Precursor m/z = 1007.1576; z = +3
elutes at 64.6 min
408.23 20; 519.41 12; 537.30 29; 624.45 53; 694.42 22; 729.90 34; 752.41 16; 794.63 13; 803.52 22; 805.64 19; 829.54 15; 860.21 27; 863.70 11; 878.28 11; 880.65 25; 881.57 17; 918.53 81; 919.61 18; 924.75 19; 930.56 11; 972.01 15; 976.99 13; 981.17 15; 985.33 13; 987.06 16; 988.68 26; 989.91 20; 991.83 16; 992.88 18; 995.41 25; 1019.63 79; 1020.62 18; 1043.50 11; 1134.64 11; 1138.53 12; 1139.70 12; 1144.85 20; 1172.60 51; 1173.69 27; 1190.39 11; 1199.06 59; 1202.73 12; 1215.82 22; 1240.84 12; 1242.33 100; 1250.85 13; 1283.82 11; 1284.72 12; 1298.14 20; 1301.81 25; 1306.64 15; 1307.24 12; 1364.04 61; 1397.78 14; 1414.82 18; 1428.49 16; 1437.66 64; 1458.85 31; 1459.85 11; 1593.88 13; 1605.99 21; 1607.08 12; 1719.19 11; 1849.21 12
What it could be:
  [Delta:H(2)C(2)]-KFNIEFITPVDGAFLEYEQQSENFK | 0.55
Labelled peaks:
408.23 20 = y3; 519.41 12 = y4-H2O; 537.30 29 = y4; 624.45 53 = y5; 694.42 22 = b12(2+); 729.90 34 = b13(2+); 752.41 16 = y6; 794.63 13 = b14-H2O(2+); 803.52 22 = b14(2+); 805.64 19 = b6; 829.54 15 = ?; 860.21 27 = b15(2+); 863.70 11 = ?; 878.28 11 = ?; 880.65 25 = y7; 881.57 17 = y7 iso1; 918.53 81 = b7; 919.61 18 = b7 iso1; 924.75 19 = b16(2+); 930.56 11 = ?; 972.01 15 = ?; 976.99 13 = ?; 981.17 15 = ?; 985.33 13 = ?; 987.06 16 = ?; 988.68 26 = ?; 989.91 20 = ?; 991.83 16 = ?; 992.88 18 = ?; 995.41 25 = ?; 1019.63 79 = b8; 1020.62 18 = b8 iso1; 1043.50 11 = ?; 1134.64 11 = b19(2+); 1138.53 12 = ?; 1139.70 12 = ?; 1144.85 20 = ?; 1172.60 51 = y9; 1173.69 27 = y9 iso1; 1190.39 11 = ?; 1199.06 59 = b20(2+); 1202.73 12 = ?; 1215.82 22 = b10; 1240.84 12 = ?; 1242.33 100 = b21(2+); 1250.85 13 = ?; 1283.82 11 = ?; 1284.72 12 = ?; 1298.14 20 = ?; 1301.81 25 = y10; 1306.64 15 = b22(2+); 1307.24 12 = ?; 1364.04 61 = b23(2+); 1397.78 14 = y11-NH3; 1414.82 18 = y11; 1428.49 16 = b24-H2O(2+); 1437.66 64 = b24(2+); 1458.85 31 = b13; 1459.85 11 = b13 iso1; 1593.88 13 = ?; 1605.99 21 = b14; 1607.08 12 = b14 iso1; 1719.19 11 = b15; 1849.21 12 = ?

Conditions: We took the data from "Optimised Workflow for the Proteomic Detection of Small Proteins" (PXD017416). The analysed material came from Bacillus subtilis subsp. subtilis str. 168. Conditions of this sample: strain: 168 trp+; material: cells (intracellular proteins); extract: Lys-C digest; method: LTQ Orbitrap Elite, CID. Fragmentation used: CID. The fragment scans are low resolution (about ±0.5 m/z).